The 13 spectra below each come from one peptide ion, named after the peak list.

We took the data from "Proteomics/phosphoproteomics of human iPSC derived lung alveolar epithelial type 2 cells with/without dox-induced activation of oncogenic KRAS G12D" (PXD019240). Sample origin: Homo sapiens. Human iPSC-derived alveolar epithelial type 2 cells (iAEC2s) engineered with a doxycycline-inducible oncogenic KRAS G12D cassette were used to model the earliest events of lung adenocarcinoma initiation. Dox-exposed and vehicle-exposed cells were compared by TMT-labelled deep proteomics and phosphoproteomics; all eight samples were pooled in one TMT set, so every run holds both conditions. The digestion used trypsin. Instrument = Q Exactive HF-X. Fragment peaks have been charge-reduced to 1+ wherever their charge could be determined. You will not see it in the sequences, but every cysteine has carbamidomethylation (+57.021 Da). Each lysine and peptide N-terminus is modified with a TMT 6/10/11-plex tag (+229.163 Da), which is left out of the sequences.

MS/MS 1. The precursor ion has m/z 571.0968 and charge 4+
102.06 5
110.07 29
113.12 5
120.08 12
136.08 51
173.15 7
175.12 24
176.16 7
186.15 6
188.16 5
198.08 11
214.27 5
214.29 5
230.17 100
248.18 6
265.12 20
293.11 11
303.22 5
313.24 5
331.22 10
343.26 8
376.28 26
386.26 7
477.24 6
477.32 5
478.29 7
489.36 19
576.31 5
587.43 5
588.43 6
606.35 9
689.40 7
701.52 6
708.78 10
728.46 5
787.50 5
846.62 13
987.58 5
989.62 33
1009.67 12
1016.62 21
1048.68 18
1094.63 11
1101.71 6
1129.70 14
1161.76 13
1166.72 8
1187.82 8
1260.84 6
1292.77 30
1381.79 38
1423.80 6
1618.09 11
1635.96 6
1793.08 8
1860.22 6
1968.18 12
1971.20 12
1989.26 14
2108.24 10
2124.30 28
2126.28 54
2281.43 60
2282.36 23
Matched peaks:
mz,ion
175.12,y1 +R
989.62,y6
331.22,b1 +T
478.29,b2 +F
606.35,b3 +Q
1292.77,b7
1423.80,b8 +M
728.46,y4-NH3
303.22,a1
120.08,Imm-F
230.17,whole tag
Assignment: TFQLTKDMINVKR (probable)

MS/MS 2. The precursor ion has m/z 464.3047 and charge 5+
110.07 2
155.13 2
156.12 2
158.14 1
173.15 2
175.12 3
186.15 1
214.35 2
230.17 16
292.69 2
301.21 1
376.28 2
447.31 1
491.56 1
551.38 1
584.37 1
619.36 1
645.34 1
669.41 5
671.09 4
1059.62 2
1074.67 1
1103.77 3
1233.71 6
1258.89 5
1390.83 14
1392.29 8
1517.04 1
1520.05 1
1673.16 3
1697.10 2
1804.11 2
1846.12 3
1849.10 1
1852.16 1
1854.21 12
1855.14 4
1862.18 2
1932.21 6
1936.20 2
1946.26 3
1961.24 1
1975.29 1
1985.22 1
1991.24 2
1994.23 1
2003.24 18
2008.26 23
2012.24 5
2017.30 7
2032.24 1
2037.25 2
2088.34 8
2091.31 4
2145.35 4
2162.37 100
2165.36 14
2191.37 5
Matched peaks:
mz,ion
376.28,y1 +K
1258.89,y5
1673.16,y7 +GK
1946.26,y10 +SGE
2017.30,y11 +A
301.21,b1 +A
645.34,b5
1059.62,b7 +GK
230.17,whole tag
Assignment: AASGEGKPKAKK (probable)

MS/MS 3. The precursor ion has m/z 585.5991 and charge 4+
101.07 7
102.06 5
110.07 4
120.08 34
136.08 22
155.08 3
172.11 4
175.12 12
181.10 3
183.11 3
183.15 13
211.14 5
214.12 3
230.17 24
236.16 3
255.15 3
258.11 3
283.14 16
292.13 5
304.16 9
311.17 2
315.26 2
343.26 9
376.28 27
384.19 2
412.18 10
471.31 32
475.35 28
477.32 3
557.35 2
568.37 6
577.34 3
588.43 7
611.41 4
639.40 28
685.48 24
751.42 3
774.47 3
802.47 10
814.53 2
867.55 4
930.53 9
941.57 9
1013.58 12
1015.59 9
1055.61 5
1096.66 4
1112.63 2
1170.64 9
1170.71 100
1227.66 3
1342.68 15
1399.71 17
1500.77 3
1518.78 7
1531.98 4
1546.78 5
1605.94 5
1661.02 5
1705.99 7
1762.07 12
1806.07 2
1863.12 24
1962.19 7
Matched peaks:
mz,ion
376.28,y1 +K
475.35,y2 +V
588.43,y3 +I
685.48,y4 +P
814.53,y5 +E
1096.66,y8 +PGQ
343.26,b1 +L
471.31,b2 +Q
568.37,b3 +P
639.40,b4 +A
802.47,b5 +Y
930.53,b6 +Q
1112.63,b8-H2O
315.26,a1
611.41,a4
774.47,a5
283.14,int. PGQ
412.18,int. PGQE
101.07,Imm-Q
102.06,Imm-E
136.08,Imm-Y
230.17,whole tag
Assignment: LQPAYQVTLPGQEPIVK (secure)

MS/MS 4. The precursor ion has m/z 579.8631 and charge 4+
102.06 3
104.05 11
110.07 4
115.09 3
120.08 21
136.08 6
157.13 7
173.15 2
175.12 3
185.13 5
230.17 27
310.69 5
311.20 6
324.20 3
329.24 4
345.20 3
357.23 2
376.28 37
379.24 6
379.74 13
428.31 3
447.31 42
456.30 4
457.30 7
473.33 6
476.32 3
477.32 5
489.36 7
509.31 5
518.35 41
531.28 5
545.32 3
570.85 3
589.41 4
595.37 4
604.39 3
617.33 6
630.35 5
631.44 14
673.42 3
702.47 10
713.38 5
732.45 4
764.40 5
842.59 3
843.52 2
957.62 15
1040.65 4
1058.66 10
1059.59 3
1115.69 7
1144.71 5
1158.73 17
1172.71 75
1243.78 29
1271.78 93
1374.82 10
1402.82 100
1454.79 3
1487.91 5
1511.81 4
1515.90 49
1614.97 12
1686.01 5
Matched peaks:
mz,ion
376.28,y1 +K
447.31,y2 +A
518.35,y3 +A
631.44,y4 +L
702.47,y5 +A
329.24,b1 +V
428.31,b2 +V
842.59,b4 +GK
957.62,b5 +D
1058.66,b6 +T
1172.71,b7 +N
1271.78,b8 +V
1402.82,b9 +M
1515.90,b10 +L
1614.97,b11 +V
1686.01,b12 +A
1040.65,b6-H2O
1144.71,a7
1243.78,a8
1374.82,a9
1487.91,a10
1158.73,p++
157.13,int. AL-CO
185.13,int. AL
104.05,Imm-M
230.17,whole tag
Assignment: VVGKDTNVMLVALAAK (secure)

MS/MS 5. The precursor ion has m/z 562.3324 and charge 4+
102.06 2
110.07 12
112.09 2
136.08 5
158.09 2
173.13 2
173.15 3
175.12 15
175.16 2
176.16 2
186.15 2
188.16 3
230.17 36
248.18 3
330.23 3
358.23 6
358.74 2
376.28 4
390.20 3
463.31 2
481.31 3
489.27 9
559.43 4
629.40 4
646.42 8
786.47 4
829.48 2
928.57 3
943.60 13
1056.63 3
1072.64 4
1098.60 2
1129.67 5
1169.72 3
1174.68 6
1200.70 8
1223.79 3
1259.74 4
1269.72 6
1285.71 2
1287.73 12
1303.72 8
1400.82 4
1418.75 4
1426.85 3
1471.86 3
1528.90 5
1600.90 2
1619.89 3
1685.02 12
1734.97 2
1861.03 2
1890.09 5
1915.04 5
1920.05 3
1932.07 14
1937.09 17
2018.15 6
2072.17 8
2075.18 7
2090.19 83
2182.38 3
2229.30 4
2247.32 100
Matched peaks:
mz,ion
175.12,y1 +R
646.42,y3 +NK
1174.68,y9
1303.72,y10 +E
1418.75,y11 +D
358.23,b1 +Q
943.60,b4 +LKD
1072.64,b5 +E
1129.67,b6 +G
1200.70,b7 +A
1287.73,b8 +S
1400.82,b9 +L
1471.86,b10 +A
1600.90,b11 +E
158.09,y1-NH3
629.40,y3-NH3
829.48,y5-NH3
1285.71,y10-H2O
1269.72,b8-H2O
330.23,a1
1259.74,a8
102.06,Imm-E
112.09,Imm-R-NH3
230.17,whole tag
Assignment: QLKDEGASLAENKR (secure)

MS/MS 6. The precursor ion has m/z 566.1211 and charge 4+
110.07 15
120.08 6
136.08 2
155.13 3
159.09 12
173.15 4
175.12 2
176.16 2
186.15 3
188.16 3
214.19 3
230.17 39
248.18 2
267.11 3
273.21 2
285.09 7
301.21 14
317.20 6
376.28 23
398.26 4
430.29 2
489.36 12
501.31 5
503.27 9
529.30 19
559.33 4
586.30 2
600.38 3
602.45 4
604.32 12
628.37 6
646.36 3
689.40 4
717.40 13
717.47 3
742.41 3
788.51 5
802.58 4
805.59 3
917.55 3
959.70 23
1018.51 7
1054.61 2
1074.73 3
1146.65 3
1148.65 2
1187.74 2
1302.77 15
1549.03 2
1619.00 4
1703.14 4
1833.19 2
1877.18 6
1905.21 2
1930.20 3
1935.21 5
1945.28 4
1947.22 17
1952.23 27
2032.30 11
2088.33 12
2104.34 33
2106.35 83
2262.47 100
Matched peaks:
mz,ion
376.28,y1 +K
489.36,y2 +I
959.70,y4 +LK
1074.73,y5 +D
1703.14,y9
1945.28,y11 +LE
317.20,b1 +S
430.29,b2 +L
559.33,b3 +E
646.36,b4 +S
717.40,b5 +A
1187.74,b7 +LK
1302.77,b8 +D
689.40,a5
230.17,whole tag
Assignment: SLESALKDLKIK (secure)

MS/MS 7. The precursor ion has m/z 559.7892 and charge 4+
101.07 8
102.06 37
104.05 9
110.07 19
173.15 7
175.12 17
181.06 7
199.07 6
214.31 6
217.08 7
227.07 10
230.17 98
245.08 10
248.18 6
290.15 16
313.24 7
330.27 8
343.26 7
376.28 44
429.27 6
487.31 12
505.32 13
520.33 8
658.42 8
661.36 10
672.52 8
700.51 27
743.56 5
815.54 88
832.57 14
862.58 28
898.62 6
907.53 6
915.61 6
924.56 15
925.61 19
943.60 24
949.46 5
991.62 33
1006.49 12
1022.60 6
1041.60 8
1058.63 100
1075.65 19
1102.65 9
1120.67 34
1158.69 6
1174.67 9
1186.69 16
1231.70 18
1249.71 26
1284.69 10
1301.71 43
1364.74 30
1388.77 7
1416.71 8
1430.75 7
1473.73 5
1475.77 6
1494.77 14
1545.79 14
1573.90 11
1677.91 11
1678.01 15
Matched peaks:
mz,ion
376.28,y1 +K
924.56,b6
1416.71,b10
1473.73,b11 +G
907.53,b6-NH3
102.06,Imm-E
230.17,whole tag
Assignment: RRPGLDFDDDGEGNSK (probable)

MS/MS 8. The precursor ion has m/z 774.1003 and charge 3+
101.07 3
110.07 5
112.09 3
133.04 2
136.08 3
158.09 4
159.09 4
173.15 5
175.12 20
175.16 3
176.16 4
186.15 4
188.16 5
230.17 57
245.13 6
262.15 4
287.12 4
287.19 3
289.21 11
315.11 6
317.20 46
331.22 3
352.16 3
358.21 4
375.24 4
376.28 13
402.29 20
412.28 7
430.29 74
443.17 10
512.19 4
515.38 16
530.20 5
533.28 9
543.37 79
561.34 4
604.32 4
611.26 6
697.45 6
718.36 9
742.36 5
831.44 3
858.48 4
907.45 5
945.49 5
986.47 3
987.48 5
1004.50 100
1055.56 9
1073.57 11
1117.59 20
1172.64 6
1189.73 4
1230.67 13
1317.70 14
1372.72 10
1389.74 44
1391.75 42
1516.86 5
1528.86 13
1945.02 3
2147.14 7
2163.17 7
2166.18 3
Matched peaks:
mz,ion
376.28,y1 +K
1189.73,y6
331.22,b1 +T
533.28,b3 +SD
604.32,b4 +A
718.36,b5 +N
831.44,b6 +I
945.49,b7 +N
1945.02,b13
159.09,Imm-W
230.17,whole tag
Assignment: TSDANINWNNLKDK (probable)

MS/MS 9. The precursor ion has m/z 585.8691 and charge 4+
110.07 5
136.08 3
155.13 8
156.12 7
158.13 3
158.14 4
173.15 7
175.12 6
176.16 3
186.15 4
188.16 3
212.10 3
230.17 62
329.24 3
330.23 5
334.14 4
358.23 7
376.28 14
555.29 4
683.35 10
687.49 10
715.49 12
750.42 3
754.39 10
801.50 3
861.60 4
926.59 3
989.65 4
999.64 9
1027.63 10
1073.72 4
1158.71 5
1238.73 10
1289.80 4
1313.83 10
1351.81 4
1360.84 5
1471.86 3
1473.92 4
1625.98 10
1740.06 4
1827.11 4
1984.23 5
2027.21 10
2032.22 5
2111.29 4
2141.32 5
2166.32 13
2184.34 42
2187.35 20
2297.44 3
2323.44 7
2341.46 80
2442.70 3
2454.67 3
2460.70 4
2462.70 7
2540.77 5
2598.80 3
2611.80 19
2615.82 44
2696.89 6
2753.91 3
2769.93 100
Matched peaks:
mz,ion
376.28,y1 +K
861.60,y3 +QK
989.65,y4 +Q
1313.83,y7 +PNL
1625.98,y11
358.23,b1 +Q
715.49,b2 +K
926.59,b5 +PGG
1027.63,b6 +T
1238.73,b8 +PN
1351.81,b9 +L
330.23,a1
687.49,a2
999.64,a6
230.17,whole tag
Assignment: QKPGGTPNLQQKK (probable)

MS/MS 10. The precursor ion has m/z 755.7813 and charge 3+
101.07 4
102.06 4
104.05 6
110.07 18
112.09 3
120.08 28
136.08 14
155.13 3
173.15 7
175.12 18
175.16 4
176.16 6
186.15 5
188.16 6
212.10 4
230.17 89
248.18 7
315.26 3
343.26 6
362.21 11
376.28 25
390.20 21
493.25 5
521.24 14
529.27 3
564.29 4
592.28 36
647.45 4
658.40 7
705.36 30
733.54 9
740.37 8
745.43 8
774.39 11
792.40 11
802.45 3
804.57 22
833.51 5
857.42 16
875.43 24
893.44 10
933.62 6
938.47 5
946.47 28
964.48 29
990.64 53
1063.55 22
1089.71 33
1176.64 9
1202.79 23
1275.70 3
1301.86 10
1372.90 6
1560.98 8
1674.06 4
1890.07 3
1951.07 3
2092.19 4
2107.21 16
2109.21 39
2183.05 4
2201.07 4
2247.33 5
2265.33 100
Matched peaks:
mz,ion
376.28,y1 +K
733.54,y2 +K
804.57,y3 +A
933.62,y4 +E
990.64,y5 +G
1089.71,y6 +V
1202.79,y7 +L
1301.86,y8 +V
1372.90,y9 +A
1560.98,y11 +ST
1674.06,y12 +L
390.20,b1 +C
521.24,b2 +M
592.28,b3 +A
705.36,b4 +L
792.40,b5 +S
893.44,b6 +T
964.48,b7 +A
1063.55,b8 +V
1176.64,b9 +L
1275.70,b10 +V
1890.07,b14
774.39,b5-H2O
875.43,b6-H2O
946.47,b7-H2O
362.21,a1
493.25,a2
564.29,a3
2265.33,p
102.06,Imm-E
104.05,Imm-M
230.17,whole tag
Assignment: CMALSTAVLVGEAKK (secure)

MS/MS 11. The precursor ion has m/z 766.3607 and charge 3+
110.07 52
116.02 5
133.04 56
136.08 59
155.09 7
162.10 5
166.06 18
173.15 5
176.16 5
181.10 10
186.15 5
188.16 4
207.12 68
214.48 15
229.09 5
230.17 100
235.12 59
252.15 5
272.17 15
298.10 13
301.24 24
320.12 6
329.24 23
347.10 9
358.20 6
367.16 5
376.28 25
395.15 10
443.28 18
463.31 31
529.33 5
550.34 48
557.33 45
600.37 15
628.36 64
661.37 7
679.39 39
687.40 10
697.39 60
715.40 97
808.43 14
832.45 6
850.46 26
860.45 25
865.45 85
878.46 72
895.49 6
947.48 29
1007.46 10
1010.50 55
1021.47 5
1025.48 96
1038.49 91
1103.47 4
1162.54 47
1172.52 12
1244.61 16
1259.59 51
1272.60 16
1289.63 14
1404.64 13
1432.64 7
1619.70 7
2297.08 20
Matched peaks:
mz,ion
376.28,y1 +K
463.31,y2 +S
550.34,y3 +S
679.39,y4 +E
808.43,y5 +E
865.45,y6 +G
1025.48,y7 +C
1162.54,y8 +H
1259.59,y9 +P
329.24,b1 +V
443.28,b2 +N
557.33,b3 +N
628.36,b4 +A
715.40,b5 +S
878.46,b6 +Y
1038.49,b7 +C
1272.60,b9 +PH
1432.64,b10 +C
661.37,y4-H2O
1007.46,y7-H2O
697.39,b5-H2O
860.45,b6-H2O
1021.47,b7-NH3
301.24,a1
529.33,a3
600.37,a4
687.40,a5
850.46,a6
1010.50,a7
1244.61,a9
1404.64,a10
2297.08,p
207.12,int. PH-CO
229.09,int. NN
235.12,int. PH
298.10,int. HC
347.10,int. CGE
395.15,int. CPH
110.07,Imm-H
133.04,Imm-C(cam)
136.08,Imm-Y
230.17,whole tag
Assignment: VNNASYCPHCGEESSK (secure)

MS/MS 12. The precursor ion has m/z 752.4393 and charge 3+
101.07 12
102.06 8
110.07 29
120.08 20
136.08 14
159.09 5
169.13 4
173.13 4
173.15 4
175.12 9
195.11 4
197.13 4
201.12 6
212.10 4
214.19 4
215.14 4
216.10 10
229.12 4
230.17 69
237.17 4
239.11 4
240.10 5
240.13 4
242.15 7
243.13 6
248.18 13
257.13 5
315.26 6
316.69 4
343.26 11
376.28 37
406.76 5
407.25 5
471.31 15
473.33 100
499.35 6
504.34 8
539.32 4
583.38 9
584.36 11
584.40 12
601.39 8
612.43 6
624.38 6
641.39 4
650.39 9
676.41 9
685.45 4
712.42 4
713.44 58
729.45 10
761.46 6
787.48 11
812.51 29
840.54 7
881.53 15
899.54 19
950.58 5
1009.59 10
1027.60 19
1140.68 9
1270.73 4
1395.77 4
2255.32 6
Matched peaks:
mz,ion
376.28,y1 +K
473.33,y2 +P
237.17,y2++
601.39,y3 +Q
729.45,y4 +Q
343.26,b1 +L
471.31,b2 +Q
584.40,b3 +L
713.44,b4 +E
812.51,b5 +V
899.54,b6 +S
1027.60,b7 +Q
1140.68,b8 +L
583.38,y3-H2O
584.36,y3-NH3
712.42,y4-NH3
881.53,b6-H2O
1009.59,b7-H2O
1395.77,b11-H2O
315.26,a1
685.45,a4
173.13,int. SL-CO
201.12,int. SL
215.14,int. LE-CO
216.10,int. SQ
229.12,int. EV
242.15,int. QL
243.13,int. LE
257.13,int. QQ
101.07,Imm-Q
102.06,Imm-E
230.17,whole tag
Assignment: LQLEVSQLEGSLQQPK (secure)

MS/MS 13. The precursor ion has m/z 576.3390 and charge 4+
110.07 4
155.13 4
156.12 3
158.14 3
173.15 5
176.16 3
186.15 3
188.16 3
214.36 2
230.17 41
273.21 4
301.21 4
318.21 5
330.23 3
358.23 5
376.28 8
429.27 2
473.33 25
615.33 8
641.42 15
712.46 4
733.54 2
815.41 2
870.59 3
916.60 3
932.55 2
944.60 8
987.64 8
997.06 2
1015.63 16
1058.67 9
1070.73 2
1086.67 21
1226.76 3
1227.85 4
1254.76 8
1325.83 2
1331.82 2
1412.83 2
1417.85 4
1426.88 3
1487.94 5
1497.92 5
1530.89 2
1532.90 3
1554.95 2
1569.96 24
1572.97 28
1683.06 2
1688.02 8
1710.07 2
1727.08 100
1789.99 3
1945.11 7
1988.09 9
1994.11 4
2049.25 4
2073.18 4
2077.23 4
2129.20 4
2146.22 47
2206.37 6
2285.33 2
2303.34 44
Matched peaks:
mz,ion
376.28,y1 +K
733.54,y2 +K
870.59,y3 +H
1227.85,y4 +K
1487.94,y6 +ME
1688.02,y8 +AE
1945.11,y11 +AAD
358.23,b1 +Q
429.27,b2 +A
615.33,b4 +AD
815.41,b6 +AE
330.23,a1
110.07,Imm-H
230.17,whole tag
Assignment: QAADAEMEKHKK (probable)